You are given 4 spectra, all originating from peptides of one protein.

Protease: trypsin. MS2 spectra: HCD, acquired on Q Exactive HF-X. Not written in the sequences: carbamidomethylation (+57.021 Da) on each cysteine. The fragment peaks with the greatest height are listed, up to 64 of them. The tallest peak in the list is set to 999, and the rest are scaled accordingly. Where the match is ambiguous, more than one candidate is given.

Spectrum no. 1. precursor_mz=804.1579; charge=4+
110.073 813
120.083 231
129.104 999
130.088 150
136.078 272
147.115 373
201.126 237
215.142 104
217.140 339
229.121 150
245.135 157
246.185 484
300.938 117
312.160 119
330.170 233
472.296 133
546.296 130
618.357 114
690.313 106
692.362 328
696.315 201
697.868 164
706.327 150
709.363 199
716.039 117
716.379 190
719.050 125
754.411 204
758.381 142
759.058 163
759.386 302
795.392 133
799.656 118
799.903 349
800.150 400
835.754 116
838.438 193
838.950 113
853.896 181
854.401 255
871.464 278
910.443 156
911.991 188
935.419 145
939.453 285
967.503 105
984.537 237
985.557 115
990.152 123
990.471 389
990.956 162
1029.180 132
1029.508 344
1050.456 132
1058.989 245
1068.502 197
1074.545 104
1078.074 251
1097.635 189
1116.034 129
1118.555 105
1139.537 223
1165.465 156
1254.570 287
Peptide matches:
1) KTGNEDLIILHCLPAFHDAETEYGQDVK	99%
Peak assignments:
* 110.073 = imm. H
* 120.083 = imm. F
* 129.104 = y1-H2O
* 130.088 = y1-NH3
* 136.078 = imm. Y
* 147.115 = y1
* 201.126 = int. DL-CO
* 229.121 = int. DL
* 246.185 = y2
* 546.296 = y5
* 692.362 = b18^3
* 696.315 = y12^2
* 697.868 = b12^2
* 706.327 = y18^3
* 709.363 = y6
* 716.039 = b19^3
* 716.379 = b19^3 isotope
* 754.411 = b13^2
* 758.381 = b7
* 759.058 = b20^3
* 759.386 = b20^3 isotope
* 799.656 = prec-H2O^4
* 799.903 = prec-NH3^4
* 800.150 = prec-NH3^4 isotope
* 835.754 = b22^3
* 853.896 = y15^2
* 854.401 = y15^2 isotope
* 871.464 = b8
* 910.443 = y16^2
* 911.991 = b16^2
* 939.453 = y8
* 984.537 = b9
* 990.152 = b26^3
* 1029.180 = y27^3
* 1029.508 = y27^3 isotope
* 1058.989 = y18^2
* 1068.502 = y9
* 1097.635 = b10
* 1139.537 = y10
* 1254.570 = y11

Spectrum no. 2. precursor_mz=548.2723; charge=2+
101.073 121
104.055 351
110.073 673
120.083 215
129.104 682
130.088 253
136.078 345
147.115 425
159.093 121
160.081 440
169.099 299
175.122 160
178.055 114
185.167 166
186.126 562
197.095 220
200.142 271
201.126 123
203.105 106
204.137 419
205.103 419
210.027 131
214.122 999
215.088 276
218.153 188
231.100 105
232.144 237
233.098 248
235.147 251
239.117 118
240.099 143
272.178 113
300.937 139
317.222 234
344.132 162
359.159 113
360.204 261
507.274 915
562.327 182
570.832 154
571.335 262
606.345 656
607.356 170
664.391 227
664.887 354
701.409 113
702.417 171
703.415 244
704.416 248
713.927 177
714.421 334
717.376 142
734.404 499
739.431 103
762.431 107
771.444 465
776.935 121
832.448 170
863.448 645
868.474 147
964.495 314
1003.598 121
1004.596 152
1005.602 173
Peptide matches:
1) MTEQVFQGR	99%
Peak assignments:
* 101.073 = imm. Q
* 104.055 = imm. M
* 120.083 = imm. F
* 175.122 = y1
* 205.103 = a2
* 215.088 = b2-H2O
* 232.144 = y2
* 233.098 = b2
* 344.132 = b3-H2O
* 359.159 = int. TEQ
* 360.204 = y3
* 507.274 = y4
* 606.345 = y5
* 717.376 = y6-NH3
* 734.404 = y6
* 863.448 = y7
* 964.495 = y8

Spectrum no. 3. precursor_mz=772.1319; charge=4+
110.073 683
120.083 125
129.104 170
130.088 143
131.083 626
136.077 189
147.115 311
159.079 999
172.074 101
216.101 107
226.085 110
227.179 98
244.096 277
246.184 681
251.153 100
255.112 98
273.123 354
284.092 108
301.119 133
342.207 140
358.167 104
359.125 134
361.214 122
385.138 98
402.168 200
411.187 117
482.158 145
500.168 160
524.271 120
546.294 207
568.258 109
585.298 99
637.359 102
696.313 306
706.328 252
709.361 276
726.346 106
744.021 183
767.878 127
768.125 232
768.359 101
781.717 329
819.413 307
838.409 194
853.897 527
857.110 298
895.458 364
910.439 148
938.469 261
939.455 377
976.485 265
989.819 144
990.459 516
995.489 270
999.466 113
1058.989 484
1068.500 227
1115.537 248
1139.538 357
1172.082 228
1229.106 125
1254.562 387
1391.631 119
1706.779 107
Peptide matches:
1) TGNEDLIILHCLPAFHDAETEYGQDVK	99%
Peak assignments:
* 110.073 = imm. H
* 120.083 = imm. F
* 129.104 = y1-H2O
* 130.088 = y1-NH3
* 131.083 = a2
* 136.077 = imm. Y
* 147.115 = y1
* 159.079 = b2
* 172.074 = int. GN
* 216.101 = int. NE-CO
* 226.085 = int. NE-H2O
* 227.179 = int. LI
* 244.096 = int. NE
* 246.184 = y2
* 251.153 = int. LH
* 255.112 = b3-H2O
* 273.123 = b3
* 301.119 = int. GNE
* 342.207 = int. DLI
* 358.167 = int. EDL
* 359.125 = int. NED
* 361.214 = y3
* 385.138 = b4-NH3
* 402.168 = b4
* 411.187 = int. LHC
* 500.168 = b5-NH3
* 524.271 = int. ILHC
* 546.294 = y5
* 568.258 = int. PAFHD
* 696.313 = y12^2
* 706.328 = y18^3
* 709.361 = y6
* 726.346 = b7-NH3
* 744.021 = y19^3
* 767.878 = prec-NH3^4
* 768.125 = prec-NH3^4 isotope
* 781.717 = y20^3
* 819.413 = y21^3
* 838.409 = y7
* 853.897 = y15^2
* 857.110 = y22^3
* 895.458 = y23^3
* 910.439 = y16^2
* 938.469 = y24^3
* 939.455 = y8
* 976.485 = y25^3
* 990.459 = y17^2
* 995.489 = y26^3
* 1058.989 = y18^2
* 1068.500 = y9
* 1115.537 = y19^2
* 1139.538 = y10
* 1172.082 = y20^2
* 1254.562 = y11
* 1391.631 = y12
* 1706.779 = y15

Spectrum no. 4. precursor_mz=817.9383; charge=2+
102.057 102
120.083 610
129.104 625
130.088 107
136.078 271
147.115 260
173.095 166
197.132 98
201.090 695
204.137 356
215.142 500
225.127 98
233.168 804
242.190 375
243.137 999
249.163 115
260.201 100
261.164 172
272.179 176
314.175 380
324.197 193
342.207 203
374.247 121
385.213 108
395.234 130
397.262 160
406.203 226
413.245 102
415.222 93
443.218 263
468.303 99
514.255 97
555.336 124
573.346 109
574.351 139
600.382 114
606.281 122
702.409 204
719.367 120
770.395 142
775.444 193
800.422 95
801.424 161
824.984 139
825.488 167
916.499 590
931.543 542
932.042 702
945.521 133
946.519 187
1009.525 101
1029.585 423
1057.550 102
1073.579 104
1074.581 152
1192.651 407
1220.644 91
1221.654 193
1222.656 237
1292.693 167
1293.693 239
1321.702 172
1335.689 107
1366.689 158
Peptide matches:
1) AELEYLVDFSAHLK	99%
Peak assignments:
* 102.057 = imm. E
* 120.083 = imm. F
* 129.104 = y1-H2O
* 130.088 = y1-NH3
* 136.078 = imm. Y
* 147.115 = y1
* 173.095 = a2
* 201.090 = b2
* 242.190 = y2-H2O
* 260.201 = y2
* 314.175 = b3
* 397.262 = y3
* 406.203 = int. LEY
* 415.222 = a4
* 443.218 = b4
* 468.303 = y4
* 555.336 = y5
* 606.281 = b5
* 702.409 = y6
* 719.367 = b6
* 800.422 = b7-H2O
* 916.499 = y8
* 1029.585 = y9
* 1192.651 = y10
* 1321.702 = y11

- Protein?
  Ornithine carbamoyltransferase (argF, A0AAW8R9Z6, Carnobacterium divergens).

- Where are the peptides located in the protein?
  MTEQVFQGR (1-9), AELEYLVDFSAHLK (20-33), KTGNEDLIILHCLPAFHDAETEYGQDVK (262-289), TGNEDLIILHCLPAFHDAETEYGQDVK (263-289).

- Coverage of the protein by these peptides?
  The coverage comes to 51 of 338 residues, or 15%.